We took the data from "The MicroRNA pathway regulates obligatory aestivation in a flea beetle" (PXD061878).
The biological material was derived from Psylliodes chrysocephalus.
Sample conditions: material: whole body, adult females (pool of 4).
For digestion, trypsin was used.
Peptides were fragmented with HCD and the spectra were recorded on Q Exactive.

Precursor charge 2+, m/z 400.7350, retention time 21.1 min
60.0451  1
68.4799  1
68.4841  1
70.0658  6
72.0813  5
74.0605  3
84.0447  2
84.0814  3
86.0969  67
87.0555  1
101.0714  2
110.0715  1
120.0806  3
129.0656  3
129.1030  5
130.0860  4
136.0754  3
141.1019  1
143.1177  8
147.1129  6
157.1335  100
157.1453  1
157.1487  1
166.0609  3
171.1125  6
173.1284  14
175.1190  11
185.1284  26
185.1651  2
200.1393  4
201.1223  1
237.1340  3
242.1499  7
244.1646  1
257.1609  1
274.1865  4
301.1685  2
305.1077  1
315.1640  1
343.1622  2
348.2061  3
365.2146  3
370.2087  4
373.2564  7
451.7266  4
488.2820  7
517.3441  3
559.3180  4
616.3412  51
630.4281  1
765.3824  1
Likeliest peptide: ALGADVVR, probability 99%
Modified residues: none; Calculated monoisotopic mass: 799.4552 Da; Precursor mass error: +0.3 ppm; Explained intensity: 77%; Species: Psylliodes chrysocephalus; Neutral mass: 799.455 Da; Order not shown by the fragments: none
Peak labels:
60.0451  1 ?
68.4799  1 ?
68.4841  1 ?
70.0658  6 ?
72.0813  5 imm(V)
74.0605  3 ?
84.0447  2 ?
84.0814  3 ?
86.0969  67 imm(L/I)
87.0555  1 ?
101.0714  2 int(GA-CO)
110.0715  1 ?
120.0806  3 ?
129.0656  3 int(GA)
129.1030  5 ?
130.0860  4 ?
136.0754  3 ?
141.1019  1 ?
143.1177  8 int(LG-CO)
147.1129  6 ?
157.1335  100 a2
157.1453  1 ?
157.1487  1 ?
166.0609  3 ?
171.1125  6 int(LG)
173.1284  14 ?
175.1190  11 y1
185.1284  26 b2
185.1651  2 ?
200.1393  4 ?
201.1223  1 ?
237.1340  3 ?
242.1499  7 b3
244.1646  1 ?
257.1609  1 y2-NH3
274.1865  4 y2
301.1685  2 ?
305.1077  1 ?
315.1640  1 ?
343.1622  2 int(GADV)
348.2061  3 ?
365.2146  3 y7++
370.2087  4 ?
373.2564  7 y3
451.7266  4 ?
488.2820  7 y4
517.3441  3 ?
559.3180  4 y5
616.3412  51 y6
630.4281  1 ?
765.3824  1 ?